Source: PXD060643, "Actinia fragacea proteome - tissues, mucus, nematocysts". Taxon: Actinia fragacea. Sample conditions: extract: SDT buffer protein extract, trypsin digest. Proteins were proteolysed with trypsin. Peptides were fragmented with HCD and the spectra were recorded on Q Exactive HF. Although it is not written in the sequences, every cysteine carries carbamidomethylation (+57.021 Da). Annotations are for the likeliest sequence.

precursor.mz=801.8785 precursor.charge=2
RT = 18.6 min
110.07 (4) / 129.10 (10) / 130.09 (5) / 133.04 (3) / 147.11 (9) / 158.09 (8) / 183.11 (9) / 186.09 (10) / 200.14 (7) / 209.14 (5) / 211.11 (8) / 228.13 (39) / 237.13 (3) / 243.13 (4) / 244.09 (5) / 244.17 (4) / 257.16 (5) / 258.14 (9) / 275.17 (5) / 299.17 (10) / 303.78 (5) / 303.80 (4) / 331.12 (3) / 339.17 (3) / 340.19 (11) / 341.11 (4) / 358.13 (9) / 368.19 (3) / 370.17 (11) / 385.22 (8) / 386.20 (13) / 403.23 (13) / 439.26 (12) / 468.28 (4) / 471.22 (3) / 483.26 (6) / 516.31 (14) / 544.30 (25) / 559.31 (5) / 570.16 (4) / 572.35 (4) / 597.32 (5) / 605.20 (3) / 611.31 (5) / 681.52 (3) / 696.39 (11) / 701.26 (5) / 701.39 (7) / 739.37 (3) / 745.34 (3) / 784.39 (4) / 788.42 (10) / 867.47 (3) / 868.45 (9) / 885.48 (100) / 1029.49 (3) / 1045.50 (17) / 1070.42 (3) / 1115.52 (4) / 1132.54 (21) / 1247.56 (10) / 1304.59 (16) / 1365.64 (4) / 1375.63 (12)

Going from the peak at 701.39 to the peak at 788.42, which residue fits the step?
The observed gap, 87.03, agrees with the residue mass of serine (S), 87.03.

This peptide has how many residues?
The peptide is 15 residues long.

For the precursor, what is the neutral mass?
1601.742 Da. Working: subtract the proton mass 1.00728 from the m/z, then multiply by 2.

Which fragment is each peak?
885.48 -> y8; 228.13 -> b2; 1132.54 -> y10; 1045.50 -> y9; 1304.59 -> y12; 516.31 -> y4; 403.23 -> y3; 386.20 -> y3-17; 1375.63 -> y13; 370.17 -> int PSGQ; 788.42 -> y7; 1247.56 -> y11; 129.10 -> y1-18; 299.17 -> b3; 186.09 -> int NA; 258.14 -> y2-17; 147.11 -> y1; 868.45 -> y8-17; 358.13 -> int NAGD; 385.22 -> y3-18; 158.09 -> int NA-28; 211.11 -> b2-17; 701.39 -> y6; 200.14 -> a2; 483.26 -> int PSGQI; 701.26 -> b7-17; 611.31 -> int PSGQIQ; 130.09 -> y1-17; 257.16 -> y2-18; 275.17 -> y2; 244.09 -> int AGD; 1115.52 -> y10-17; 331.12 -> int AGDS; 867.47 -> y8-18; 1070.42 -> b11-17; 471.22 -> b5; 745.34 -> y14^2; 339.17 -> b4-17; 133.04 -> imm. C(cam)

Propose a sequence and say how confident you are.
INAGDSCPSGQIQQK (90%)

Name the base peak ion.
The ion y8 accounts for m/z 885.48: the last 8 residues (PSGQIQQK), charge 1+.

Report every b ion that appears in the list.
b2, b3 and b5.

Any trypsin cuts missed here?
There are none.